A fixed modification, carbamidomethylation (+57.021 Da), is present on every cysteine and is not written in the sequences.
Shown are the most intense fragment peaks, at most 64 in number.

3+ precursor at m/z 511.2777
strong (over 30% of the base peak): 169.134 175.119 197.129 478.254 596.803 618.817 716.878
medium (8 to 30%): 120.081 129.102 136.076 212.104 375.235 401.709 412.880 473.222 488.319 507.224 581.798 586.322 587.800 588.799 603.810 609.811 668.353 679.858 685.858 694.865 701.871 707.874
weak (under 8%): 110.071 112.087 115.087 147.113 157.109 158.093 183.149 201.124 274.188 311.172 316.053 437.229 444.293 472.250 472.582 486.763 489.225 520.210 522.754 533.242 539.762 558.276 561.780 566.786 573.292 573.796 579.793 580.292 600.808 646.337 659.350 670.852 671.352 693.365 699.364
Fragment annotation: y1 +R = 175.12 | y2 +V = 274.19 | y3 +T = 375.24 | y4 +L = 488.32 | y11^2+ = 618.82 | y11^3+ = 412.88 | y12^2+ +V = 668.35 | y13^2+ +P = 716.88 | y13^3+ = 478.25 | b2 +VP = 197.13 | y1-18 = 157.11 | y1-17 = 158.09 | y10-17^2+ = 561.78 | y11-18^2+ = 609.81 | y12-18^2+ = 659.35 | y13-18^2+ = 707.87 | a2 = 169.13 | int. TV = 201.12 | int. PN = 212.10 | int. VPN = 311.17 | imm(R-17) = 112.09
ID: VPVPNVSVVDLTVR with a calcium ion in place of two protons (+37.947 Da); the site is not settled [fairly high, 90%]
Source protein: Glyceraldehyde-3-phosphate dehydrogenase (R4J9E2); Location: 232-245

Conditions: The peptides come from proteins digested with trypsin. Fragmentation: HCD; instrument: Q Exactive Plus.